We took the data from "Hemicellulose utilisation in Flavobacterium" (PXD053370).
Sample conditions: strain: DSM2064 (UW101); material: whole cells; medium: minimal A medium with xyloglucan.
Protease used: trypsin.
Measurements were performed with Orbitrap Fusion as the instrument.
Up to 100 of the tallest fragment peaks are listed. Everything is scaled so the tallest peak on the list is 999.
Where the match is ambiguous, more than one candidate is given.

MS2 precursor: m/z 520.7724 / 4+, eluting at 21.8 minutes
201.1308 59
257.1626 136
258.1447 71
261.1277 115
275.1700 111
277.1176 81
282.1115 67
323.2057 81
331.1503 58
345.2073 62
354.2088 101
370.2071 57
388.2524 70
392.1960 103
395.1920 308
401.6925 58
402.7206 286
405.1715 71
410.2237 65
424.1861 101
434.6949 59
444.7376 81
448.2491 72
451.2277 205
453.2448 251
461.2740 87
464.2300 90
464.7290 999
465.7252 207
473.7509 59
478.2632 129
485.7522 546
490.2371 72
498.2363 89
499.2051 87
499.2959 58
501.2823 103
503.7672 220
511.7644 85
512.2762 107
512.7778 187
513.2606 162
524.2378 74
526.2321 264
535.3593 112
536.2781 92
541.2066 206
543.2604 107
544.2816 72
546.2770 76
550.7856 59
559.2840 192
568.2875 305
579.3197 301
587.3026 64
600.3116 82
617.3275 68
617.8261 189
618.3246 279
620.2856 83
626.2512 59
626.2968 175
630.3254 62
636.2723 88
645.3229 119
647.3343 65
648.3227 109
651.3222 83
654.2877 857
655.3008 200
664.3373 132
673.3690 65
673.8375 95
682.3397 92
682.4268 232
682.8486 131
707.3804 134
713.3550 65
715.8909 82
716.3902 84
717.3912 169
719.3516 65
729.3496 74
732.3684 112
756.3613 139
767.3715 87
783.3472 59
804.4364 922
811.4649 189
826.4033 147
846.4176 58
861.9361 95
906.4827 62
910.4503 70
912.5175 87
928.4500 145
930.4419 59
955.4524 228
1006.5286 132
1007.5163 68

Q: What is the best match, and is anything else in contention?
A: TQKPYVEVETTPQKFER - firm, 99%

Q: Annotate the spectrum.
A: [(451.23, "y3"), (579.32, "y4"), (707.38, "y5"), (804.44, "y6"), (402.72, "y6^2"), (453.24, "y7^2"), (1006.53, "y8"), (503.77, "y8^2"), (568.29, "y9^2"), (617.83, "y10^2"), (682.34, "y11^2"), (861.94, "y14^2"), (618.32, "b5"), (717.39, "b6"), (559.28, "y9-H2O^2"), (673.84, "y11-NH3^2"), (600.31, "b5-H2O"), (501.28, "PQKF internal"), (630.33, "PQKFE internal")]